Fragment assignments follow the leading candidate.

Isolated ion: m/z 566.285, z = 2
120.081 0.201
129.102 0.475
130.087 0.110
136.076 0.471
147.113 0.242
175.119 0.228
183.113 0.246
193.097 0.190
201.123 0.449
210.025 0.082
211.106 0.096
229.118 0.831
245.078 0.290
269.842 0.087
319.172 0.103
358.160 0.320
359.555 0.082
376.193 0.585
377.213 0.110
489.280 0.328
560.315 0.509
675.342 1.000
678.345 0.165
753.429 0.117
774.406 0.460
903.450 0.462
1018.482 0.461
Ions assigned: 175.119 y1 +R, 319.172 y3 +GS, 376.193 y4 +G, 489.280 y5 +I, 560.315 y6 +A, 675.342 y7 +D, 774.406 y8 +V, 903.450 y9 +E, 1018.482 y10 +D, 229.118 b2 +ID, 358.160 b3 +E, 211.106 b2-H2O, 201.123 a2, 245.078 internal DE
Top hit: IDEVDAIGGSR
Confidence: 99%
Runners-up: n/a
Formula: C46H78N14O19; Theoretical neutral mass: 1130.5568 Da; Cleavages seen: 9 of 10; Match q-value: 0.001; Cleavage: one end was not made by the enzyme

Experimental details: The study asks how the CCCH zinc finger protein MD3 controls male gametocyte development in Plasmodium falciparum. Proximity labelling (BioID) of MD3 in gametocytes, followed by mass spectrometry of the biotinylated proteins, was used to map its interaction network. Sample conditions: organism: Plasmodium falciparum. Protease for the digest: trypsin. The fragments were produced by HCD.